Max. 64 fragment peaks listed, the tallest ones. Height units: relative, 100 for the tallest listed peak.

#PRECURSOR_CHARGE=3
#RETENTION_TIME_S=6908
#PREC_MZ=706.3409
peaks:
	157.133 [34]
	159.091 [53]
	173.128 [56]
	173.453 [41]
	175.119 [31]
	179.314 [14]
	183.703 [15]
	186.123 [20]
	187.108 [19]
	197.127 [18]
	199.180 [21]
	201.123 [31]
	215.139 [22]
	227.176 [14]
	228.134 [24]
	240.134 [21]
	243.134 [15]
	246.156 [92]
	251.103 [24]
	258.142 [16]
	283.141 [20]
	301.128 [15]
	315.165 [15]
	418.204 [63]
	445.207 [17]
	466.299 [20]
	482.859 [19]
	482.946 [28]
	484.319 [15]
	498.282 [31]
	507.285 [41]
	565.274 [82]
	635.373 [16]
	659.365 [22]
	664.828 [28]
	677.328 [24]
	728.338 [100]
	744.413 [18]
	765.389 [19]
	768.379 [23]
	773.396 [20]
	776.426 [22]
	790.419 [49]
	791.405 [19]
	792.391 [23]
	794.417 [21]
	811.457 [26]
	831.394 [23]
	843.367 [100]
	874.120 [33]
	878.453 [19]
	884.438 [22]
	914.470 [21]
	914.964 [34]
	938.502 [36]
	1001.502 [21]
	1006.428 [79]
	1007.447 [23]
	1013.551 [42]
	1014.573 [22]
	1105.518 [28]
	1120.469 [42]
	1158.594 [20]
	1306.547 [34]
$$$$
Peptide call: EKILNNVWNYDYFGDAR [high, 99%]
Formula: C97H137N25O29
Calculated mass: 2116.0014 Da
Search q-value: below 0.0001
Stretches of unproven order: E1-K2, N5-V7, G14-D15
Peak identities: 159.091 [W immonium] | 175.119 [y1] | 199.180 [internal-IL-28] | 227.176 [internal-IL] | 228.134 [internal-LN] | 240.134 [b2-18] | 246.156 [y2] | 258.142 [b2] | 283.141 [y5^2] | 301.128 [internal-WN] | 418.204 [y4] | 466.299 [b4-18] | 484.319 [b4] | 565.274 [y5] | 728.338 [y6] | 811.457 [b7] | 843.367 [y7] | 1006.428 [y8] | 1120.469 [y9] | 1306.547 [y10]

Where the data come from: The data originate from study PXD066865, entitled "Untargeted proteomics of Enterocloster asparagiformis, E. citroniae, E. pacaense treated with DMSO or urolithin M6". The sample: material: cell lysate; treatment: vehicle (DMSO); time: 4 h. Protein cleavage by trypsin. Data were collected on Orbitrap Fusion.